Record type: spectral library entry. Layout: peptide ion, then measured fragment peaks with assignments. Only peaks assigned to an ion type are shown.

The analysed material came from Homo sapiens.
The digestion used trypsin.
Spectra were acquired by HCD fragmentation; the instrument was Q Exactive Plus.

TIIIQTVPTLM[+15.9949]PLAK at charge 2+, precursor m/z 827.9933
(187.144 58) <a2>
(201.123 12) <y2-NH3>
(215.139 100) <b2>
(282.182 7) <internal PLA>
(325.187 25) <internal IQT-H2O>
(328.223 61) <b3>
(343.198 10) <internal IQT>
(355.236 8) <internal IIQ>
(428.288 39) <y4>
(441.309 8) <b4>
(459.229 13) <internal PTLM[+15.9949]>
(511.325 9) <y5-CH4SO>
(575.326 9) <y5>
(652.403 9) <b6-H2O>
(822.511 51) <y8-CH4SO>
(886.509 85) <y8>
(921.576 9) <y9-CH4SO>
(985.581 15) <y9>
(1022.630 10) <y10-CH4SO>
(1086.641 22) <y10>
(1150.694 7) <y11-CH4SO>
(1197.653 9) <y11-NH3>
(1214.680 7) <y11>
Conf.: confident

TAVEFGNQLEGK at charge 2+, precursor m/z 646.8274
(143.118 8) <internal AV-CO>
(145.097 58) <a2>
(147.113 4) <y1>
(171.113 5) <internal AV>
(173.092 100) <b2>
(186.125 3) <y2-H2O>
(187.109 4) <y2-NH3>
(201.124 19) <internal VE-CO>
(204.135 20) <y2>
(229.119 26) <internal VE>
(243.109 4) <internal NQ>
(254.150 4) <b3-H2O>
(300.129 4) <internal GNQ>
(315.166 9) <y3-H2O>
(333.177 13) <y3>
(373.209 3) <a4>
(401.203 10) <b4>
(413.214 4) <internal GNQL>
(446.262 12) <y4>
(446.732 4) <y8²⁺>
(447.202 4) <internal FGNQ>
(557.299 4) <y5-NH3>
(574.317 6) <y5>
(688.366 9) <y6>
(745.386 41) <y7>
(875.428 6) <y8-NH3>
(892.454 58) <y8>
(1003.486 12) <y9-H2O>
(1021.495 48) <y9>
(1120.562 18) <y10>
Conf.: confident